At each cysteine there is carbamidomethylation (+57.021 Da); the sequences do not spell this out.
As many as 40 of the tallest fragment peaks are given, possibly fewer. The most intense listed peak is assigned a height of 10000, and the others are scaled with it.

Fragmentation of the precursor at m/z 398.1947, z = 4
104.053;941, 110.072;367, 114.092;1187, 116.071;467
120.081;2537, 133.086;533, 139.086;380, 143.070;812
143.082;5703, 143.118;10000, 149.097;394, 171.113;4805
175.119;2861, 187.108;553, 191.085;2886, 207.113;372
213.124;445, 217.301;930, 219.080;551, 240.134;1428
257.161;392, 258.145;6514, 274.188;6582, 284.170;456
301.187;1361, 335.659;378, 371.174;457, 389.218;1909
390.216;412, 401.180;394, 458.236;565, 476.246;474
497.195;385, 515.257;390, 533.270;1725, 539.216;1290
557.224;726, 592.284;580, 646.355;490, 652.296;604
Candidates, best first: none found

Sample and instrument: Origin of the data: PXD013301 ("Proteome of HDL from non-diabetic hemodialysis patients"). This sample is of Homo sapiens origin. Recorded for this sample: material: HDL from plasma; clinical group: hemodialysis, non-diabetic. The protease used was trypsin. Run on Q Exactive.